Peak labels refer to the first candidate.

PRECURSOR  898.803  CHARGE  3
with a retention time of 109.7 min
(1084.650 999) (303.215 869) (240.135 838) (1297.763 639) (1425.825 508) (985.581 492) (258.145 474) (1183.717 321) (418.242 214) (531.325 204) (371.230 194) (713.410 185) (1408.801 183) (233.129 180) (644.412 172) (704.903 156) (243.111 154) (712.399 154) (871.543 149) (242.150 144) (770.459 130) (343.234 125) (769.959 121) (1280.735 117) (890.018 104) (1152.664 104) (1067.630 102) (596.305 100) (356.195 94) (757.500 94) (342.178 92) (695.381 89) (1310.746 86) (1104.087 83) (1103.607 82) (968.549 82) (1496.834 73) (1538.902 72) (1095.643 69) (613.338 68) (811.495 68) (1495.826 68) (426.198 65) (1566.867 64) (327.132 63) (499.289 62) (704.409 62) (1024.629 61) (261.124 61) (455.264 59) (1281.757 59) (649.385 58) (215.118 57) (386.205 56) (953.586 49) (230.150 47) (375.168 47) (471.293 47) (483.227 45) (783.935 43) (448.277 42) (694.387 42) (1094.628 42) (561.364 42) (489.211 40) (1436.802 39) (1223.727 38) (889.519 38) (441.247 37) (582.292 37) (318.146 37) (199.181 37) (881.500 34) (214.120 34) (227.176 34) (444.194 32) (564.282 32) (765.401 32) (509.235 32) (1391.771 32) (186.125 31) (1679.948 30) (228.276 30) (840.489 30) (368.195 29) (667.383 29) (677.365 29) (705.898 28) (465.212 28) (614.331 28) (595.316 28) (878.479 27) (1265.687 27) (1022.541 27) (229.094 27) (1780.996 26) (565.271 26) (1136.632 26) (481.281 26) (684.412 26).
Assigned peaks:
- a(2), 233.129
- b(2)-H2O, 243.111
- y(12), 1152.664
- y(14), 1310.746
- y(23)++, 1103.607
- y(16) iso1, 1496.834
- y(11), 1095.643
- y(16), 1495.826
- y(17), 1566.867
- y(10), 1024.629
- b(2), 261.124
- y(9), 953.586
- b(4), 375.168
- y(17)++, 783.935
- y(4), 448.277
- y(5), 561.364
- b(5), 489.211
- y(13), 1223.727
- b(3), 318.146
- y(18), 1679.948
- y(18)++, 840.489
- y(19), 1780.996
Sequence: (ac)-AFGGNPDNVTLAGQSAGAAAAHLLTLSK
Chance of being right: 40%
Other possibilities: none

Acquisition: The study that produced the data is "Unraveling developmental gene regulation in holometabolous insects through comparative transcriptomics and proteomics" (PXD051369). The origin of the sample is Bombyx mori. Conditions of this sample: material: whole animal; time: pupa, day 3 post-pupation; stage: pupa. Protease for the digest: trypsin. Instrument used: Orbitrap Exploris 480. Fragmentation used: HCD.